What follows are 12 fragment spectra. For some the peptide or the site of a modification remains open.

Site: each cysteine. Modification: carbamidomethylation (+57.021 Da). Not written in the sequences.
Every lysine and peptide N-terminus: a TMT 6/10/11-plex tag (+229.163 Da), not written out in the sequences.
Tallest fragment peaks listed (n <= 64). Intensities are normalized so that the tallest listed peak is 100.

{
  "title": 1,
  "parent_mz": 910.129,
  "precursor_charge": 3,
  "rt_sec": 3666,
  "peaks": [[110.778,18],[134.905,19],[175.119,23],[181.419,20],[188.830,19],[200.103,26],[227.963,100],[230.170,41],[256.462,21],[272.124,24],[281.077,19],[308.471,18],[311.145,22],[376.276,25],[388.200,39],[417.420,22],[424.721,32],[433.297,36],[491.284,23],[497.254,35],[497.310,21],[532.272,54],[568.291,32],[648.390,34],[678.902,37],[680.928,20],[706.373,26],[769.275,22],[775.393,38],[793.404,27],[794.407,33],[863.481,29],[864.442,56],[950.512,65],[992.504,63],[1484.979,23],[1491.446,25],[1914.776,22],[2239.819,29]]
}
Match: FGGSQSAQAAEAAANSVSTNSQGK picked at isotope +2
Reliability: leaning
Could also be: FGGSQSAQAAEAAAN[Deamidated]SVSTNSQGK picked at isotope +1 (doubtful)
Observed mass: 2727.365 Da (M+2 peak)
Ions assigned under the best match: y(1) 376.276, y(2) 433.297, y(4) 648.390, y(6) 863.481, y(7) 950.512, b(3) 491.284, b(5) 706.373, b(6) 793.404, b(7) 864.442, b(8) 992.504, b(6)-H2O 775.393, internal AAE 272.124, tag ion 230.170, b(6) 13C 794.407

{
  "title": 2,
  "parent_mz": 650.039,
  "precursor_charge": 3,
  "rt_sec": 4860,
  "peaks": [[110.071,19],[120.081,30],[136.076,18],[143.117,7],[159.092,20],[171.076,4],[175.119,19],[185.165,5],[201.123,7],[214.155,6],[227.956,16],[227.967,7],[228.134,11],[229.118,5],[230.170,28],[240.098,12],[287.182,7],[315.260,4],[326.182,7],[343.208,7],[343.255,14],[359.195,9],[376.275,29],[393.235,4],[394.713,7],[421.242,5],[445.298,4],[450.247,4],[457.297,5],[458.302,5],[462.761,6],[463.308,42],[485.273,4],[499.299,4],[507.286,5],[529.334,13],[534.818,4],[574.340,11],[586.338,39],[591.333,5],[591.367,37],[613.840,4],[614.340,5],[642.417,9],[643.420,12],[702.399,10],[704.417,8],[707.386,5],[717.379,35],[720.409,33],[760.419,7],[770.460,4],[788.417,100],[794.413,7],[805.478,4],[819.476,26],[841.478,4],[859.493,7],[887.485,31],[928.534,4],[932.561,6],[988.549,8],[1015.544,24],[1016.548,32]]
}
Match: INEMAVQIVEQSK picked at isotope +1
Reliability: confident
Could also be: none found
Calculated monoisotopic mass: 1946.0912 Da; Share of listed intensity explained: 64%; Observed mass: 1947.095 Da (M+1 peak)
Ions assigned: y(1) 376.275, y(2) 463.308, y(3) 591.367, y(4) 720.409, y(5) 819.476, y(6) 932.561, b(1) 343.255, b(2) 457.297, b(3) 586.338, b(4) 717.379, b(5) 788.417, b(6) 887.485, b(7) 1015.544, y(2)-H2O 445.298, y(3)-NH3 574.340, y(3)-H2O++ 287.182, y(4)-H2O 702.399, y(12)-NH3++ 794.413, a(1) 315.260, a(5) 760.419, a(6) 859.493, internal VE-CO 201.123, internal VQ 228.134, internal VE 229.118, tag ion 230.170, b(7) 13C 1016.548

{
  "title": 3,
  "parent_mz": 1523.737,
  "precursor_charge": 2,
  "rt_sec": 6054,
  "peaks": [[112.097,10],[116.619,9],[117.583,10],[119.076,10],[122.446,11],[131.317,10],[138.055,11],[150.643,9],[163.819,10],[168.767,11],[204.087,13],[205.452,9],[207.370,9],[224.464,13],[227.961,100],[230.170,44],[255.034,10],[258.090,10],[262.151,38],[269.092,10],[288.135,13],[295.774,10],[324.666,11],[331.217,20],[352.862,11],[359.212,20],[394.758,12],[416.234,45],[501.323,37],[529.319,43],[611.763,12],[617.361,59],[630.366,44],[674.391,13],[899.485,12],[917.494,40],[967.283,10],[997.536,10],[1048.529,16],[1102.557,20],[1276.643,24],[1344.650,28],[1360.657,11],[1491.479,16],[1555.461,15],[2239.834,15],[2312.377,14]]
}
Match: EGITWTMIDFYDNQPCIDLIESR picked at isotope +1
Reliability: confident
Could also be: none found
Calculated monoisotopic mass: 3044.4462 Da; Share of listed intensity explained: 55%; Observed mass: 3045.459 Da (M+1 peak)
Ions assigned: y(2) 262.151, y(5) 617.361, y(9) 1102.557, y(11) 1344.650, b(1) 359.212, b(2) 416.234, b(3) 529.319, b(4) 630.366, b(6) 917.494, b(7) 1048.529, b(9) 1276.643, b(6)-H2O 899.485, a(1) 331.217, a(3) 501.323, internal PC 258.090, internal TW 288.135, tag ion 230.170

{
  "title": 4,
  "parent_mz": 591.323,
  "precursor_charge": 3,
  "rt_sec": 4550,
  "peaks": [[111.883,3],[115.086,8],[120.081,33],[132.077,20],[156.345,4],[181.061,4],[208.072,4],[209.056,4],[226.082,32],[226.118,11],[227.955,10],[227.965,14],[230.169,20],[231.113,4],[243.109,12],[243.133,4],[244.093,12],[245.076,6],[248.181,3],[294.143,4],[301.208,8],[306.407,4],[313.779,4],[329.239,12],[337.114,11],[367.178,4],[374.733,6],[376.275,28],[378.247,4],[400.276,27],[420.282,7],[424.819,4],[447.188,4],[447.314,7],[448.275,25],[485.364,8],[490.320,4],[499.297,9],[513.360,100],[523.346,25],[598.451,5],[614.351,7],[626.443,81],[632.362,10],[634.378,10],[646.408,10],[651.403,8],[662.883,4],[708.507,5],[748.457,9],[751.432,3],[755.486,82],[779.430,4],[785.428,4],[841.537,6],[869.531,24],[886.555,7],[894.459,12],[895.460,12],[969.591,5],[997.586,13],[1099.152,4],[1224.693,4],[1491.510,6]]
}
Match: AFPSFDEPQFK picked at isotope +1
Reliability: confident
Could also be: none found
Calculated monoisotopic mass: 1769.9394 Da; Share of listed intensity explained: 27%; Observed mass: 1770.947 Da (M+1 peak)
Ions assigned: y(1) 376.275, y(2) 523.346, y(3) 651.403, y(4) 748.457, y(4)++ 374.733, b(1) 301.208, b(2) 448.275, b(4) 632.362, b(5) 779.430, b(6) 894.459, y(3)-NH3 634.378, b(4)-H2O 614.351, a(2) 420.282, a(5) 751.432, internal PSFD 447.188, imm(F) 120.081, tag ion 230.169, b(6) 13C 895.460

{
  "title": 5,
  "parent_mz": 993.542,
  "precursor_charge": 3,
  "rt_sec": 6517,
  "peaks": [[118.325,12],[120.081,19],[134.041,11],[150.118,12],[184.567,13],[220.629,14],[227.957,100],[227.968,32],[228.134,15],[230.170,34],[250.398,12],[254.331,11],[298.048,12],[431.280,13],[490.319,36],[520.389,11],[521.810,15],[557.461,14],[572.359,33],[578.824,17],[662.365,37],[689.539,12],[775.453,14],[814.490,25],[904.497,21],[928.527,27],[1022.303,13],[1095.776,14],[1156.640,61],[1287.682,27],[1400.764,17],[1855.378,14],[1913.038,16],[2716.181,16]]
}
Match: ITQIENLDMLTNLTMLELGDNK picked at isotope +1
Reliability: fairly confident
Could also be: none found
Calculated monoisotopic mass: 2976.5917 Da; Share of listed intensity explained: 44%; Observed mass: 2977.604 Da (M+1 peak)
Ions assigned: y(2) 490.319, y(4) 662.365, y(5) 775.453, y(6) 904.497, b(3) 572.359, b(5) 814.490, b(6) 928.527, b(8) 1156.640, b(9) 1287.682, b(10) 1400.764, tag ion 230.170

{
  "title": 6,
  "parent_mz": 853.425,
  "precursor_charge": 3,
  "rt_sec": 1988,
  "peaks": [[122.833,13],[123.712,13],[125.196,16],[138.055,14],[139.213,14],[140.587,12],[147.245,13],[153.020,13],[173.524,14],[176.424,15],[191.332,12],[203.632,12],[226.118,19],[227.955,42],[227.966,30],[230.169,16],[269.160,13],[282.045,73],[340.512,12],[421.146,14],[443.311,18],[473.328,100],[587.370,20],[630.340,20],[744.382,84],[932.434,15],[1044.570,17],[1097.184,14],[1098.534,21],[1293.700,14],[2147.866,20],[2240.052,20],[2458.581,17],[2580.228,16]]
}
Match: QNGTNPQEQSNSSQNQNPK
Reliability: fairly confident
Could also be: none found
Calculated monoisotopic mass: 2557.2523 Da; Share of listed intensity explained: 36%; Observed mass: 2557.253 Da
Ions assigned: y(2) 473.328, y(3) 587.370, y(7) 1044.570, b(4) 630.340, b(5) 744.382, b(8) 1098.534, tag ion 230.169

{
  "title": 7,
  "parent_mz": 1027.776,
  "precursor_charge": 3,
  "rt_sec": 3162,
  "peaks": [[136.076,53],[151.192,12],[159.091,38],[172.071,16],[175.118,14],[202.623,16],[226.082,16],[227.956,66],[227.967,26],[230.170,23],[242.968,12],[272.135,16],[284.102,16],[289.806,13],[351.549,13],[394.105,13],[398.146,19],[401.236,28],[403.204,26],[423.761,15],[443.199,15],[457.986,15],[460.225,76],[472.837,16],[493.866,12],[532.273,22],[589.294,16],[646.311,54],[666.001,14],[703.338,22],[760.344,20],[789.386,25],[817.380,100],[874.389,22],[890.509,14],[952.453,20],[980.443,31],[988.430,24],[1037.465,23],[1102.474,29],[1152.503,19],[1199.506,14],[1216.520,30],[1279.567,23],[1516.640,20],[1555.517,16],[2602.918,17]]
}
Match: GNMGGGNYGNQNGGGNWNNGGNNWGNNR picked at isotope +1
Reliability: fairly confident
Could also be: none found
Calculated monoisotopic mass: 3079.3039 Da; Share of listed intensity explained: 68%; Observed mass: 3080.306 Da (M+1 peak)
Ions assigned: y(1) 175.118, y(3) 403.204, y(4) 460.225, y(6) 760.344, y(7) 874.389, y(9) 988.430, y(10) 1102.474, y(11) 1216.520, y(13) 1516.640, b(2) 401.236, b(3) 532.273, b(4) 589.294, b(5) 646.311, b(6) 703.338, b(7) 817.380, b(8) 980.443, b(9) 1037.465, b(11) 1279.567, y(2)-NH3 272.135, y(4)-NH3 443.199, a(7) 789.386, a(8) 952.453, internal GN 172.071, imm(Y) 136.076, imm(W) 159.091, tag ion 230.170

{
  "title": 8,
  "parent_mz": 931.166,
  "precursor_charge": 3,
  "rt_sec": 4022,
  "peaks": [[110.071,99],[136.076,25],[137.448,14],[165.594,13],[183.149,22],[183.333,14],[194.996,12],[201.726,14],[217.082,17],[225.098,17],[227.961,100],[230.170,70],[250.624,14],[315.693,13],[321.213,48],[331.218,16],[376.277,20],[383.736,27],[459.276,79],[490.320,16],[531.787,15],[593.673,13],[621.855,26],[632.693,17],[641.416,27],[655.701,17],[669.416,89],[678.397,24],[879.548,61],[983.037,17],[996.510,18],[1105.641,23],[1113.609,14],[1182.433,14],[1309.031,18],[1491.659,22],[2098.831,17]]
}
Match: TQPIPIPEHLLTTSHSVSSTTVES picked at isotope +1
Reliability: fairly confident
Could also be: none found
Calculated monoisotopic mass: 2789.4650 Da; Share of listed intensity explained: 52%; Observed mass: 2790.476 Da (M+1 peak)
Ions assigned: b(1) 331.218, b(2) 459.276, b(4) 669.416, b(6) 879.548, b(8) 1105.641, b(9)++ 621.855, b(10)++ 678.397, y(2)-H2O 217.082, b(16)-NH3++ 983.037, a(4) 641.416, internal SH 225.098, imm(H) 110.071, tag ion 230.170

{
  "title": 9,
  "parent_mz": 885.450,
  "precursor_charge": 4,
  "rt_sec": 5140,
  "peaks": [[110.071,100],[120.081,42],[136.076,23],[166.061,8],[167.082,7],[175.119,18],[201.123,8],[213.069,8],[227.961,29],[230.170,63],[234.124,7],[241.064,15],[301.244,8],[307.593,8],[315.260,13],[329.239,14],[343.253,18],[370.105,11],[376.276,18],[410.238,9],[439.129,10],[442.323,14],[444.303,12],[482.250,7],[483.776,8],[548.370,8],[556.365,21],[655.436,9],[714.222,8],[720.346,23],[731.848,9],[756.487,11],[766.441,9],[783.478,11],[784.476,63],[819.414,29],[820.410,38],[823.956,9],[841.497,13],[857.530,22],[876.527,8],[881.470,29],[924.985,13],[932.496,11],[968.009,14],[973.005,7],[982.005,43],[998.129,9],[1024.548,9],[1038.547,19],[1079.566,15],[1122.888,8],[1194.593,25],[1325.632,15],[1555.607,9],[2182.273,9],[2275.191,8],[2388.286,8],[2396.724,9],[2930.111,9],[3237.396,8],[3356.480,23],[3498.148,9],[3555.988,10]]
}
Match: ITPLEFEKDDDSNLHMDFIVACSNLR picked at isotope +1
Reliability: confident
Could also be: none found
Calculated monoisotopic mass: 3536.7685 Da; Share of listed intensity explained: 58%; Observed mass: 3537.771 Da (M+1 peak)
Ions assigned: y(1) 175.119, y(6) 720.346, y(7) 819.414, y(8) 932.496, y(9) 1079.566, y(10) 1194.593, y(11) 1325.632, y(12)++ 731.848, b(1) 343.253, b(2) 444.303, b(5) 783.478, b(9)++ 766.441, b(10)++ 823.956, b(11)++ 881.470, b(12)++ 924.985, b(13)++ 982.005, b(14)++ 1038.547, b(17)+++ 820.410, b(13)-H2O++ 973.005, a(1) 315.260, imm(H) 110.071, imm(F) 120.081, tag ion 230.170, b(5) 13C 784.476

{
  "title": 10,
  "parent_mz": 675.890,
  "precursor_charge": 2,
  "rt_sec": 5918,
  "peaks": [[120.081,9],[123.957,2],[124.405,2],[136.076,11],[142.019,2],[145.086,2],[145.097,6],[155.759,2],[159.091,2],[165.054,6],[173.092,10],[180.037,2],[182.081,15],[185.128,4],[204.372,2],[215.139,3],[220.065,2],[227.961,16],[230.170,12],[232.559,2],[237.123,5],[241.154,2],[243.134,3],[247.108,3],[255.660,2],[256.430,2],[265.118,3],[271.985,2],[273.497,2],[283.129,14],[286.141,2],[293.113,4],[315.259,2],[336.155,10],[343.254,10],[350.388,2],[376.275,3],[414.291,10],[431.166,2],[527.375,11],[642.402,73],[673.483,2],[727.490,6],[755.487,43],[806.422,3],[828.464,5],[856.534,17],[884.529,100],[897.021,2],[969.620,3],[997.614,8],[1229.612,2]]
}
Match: LALDLEIATY
Reliability: fairly confident
Could also be: LALDIEIATY (doubtful)
Calculated monoisotopic mass: 1349.7645 Da; Share of listed intensity explained: 80%; Observed mass: 1349.765 Da; Specificity: one end was not made by the enzyme
Ions assigned under the best match: y(1) 182.081, y(2) 283.129, b(1) 343.254, b(2) 414.291, b(3) 527.375, b(4) 642.402, b(5) 755.487, b(6) 884.529, b(7) 997.614, y(2)-H2O 265.118, y(3)-H2O 336.155, a(1) 315.259, a(5) 727.490, a(6) 856.534, a(7) 969.620, internal AT-CO 145.097, internal AT 173.092, internal AL 185.128, internal LE-CO 215.139, internal LE 243.134, imm(Y) 136.076, tag ion 230.170

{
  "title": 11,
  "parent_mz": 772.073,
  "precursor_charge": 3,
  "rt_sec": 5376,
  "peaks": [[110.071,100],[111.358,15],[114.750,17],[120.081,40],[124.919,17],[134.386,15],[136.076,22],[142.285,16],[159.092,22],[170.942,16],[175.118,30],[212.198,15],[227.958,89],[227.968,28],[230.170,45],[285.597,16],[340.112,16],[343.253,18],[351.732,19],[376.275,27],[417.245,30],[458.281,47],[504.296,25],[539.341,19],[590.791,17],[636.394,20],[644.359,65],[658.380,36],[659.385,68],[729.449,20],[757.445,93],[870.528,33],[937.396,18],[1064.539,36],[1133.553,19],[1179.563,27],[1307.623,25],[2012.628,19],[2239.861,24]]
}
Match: LDWLIHQN[Deamidated]GFTVQDIER
Reliability: fairly confident
Could also be: none found
Calculated monoisotopic mass: 2313.1956 Da; Share of listed intensity explained: 54%; Observed mass: 2313.197 Da
Ions assigned: y(1) 175.118, y(3) 417.245, y(9) 1064.539, y(10) 1179.563, y(11) 1307.623, b(1) 343.253, b(2) 458.281, b(3) 644.359, b(4) 757.445, b(5) 870.528, b(6)++ 504.296, a(4) 729.449, imm(H) 110.071, imm(F) 120.081, imm(W) 159.092, tag ion 230.170

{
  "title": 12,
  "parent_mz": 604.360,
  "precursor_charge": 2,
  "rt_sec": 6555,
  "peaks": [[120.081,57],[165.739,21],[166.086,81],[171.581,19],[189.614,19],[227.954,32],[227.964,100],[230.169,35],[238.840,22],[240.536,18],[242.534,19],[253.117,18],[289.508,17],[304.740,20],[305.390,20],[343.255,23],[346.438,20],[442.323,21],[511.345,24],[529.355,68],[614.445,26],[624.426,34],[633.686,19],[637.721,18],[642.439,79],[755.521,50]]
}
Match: IVSIIAESF
Reliability: confident
Could also be: none found
Calculated monoisotopic mass: 1206.7063 Da; Share of listed intensity explained: 59%; Observed mass: 1206.705 Da; Specificity: one end was not made by the enzyme
Ions assigned: y(1) 166.086, y(2) 253.117, b(1) 343.255, b(2) 442.323, b(3) 529.355, b(4) 642.439, b(5) 755.521, b(3)-H2O 511.345, b(4)-H2O 624.426, a(4) 614.445, imm(F) 120.081, tag ion 230.169

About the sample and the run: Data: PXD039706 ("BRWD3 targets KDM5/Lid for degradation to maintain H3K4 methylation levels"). Derived from Drosophila melanogaster. The protein sample was treated with trypsin for digestion. The instrument in this experiment was Orbitrap Fusion; ions were fragmented by HCD.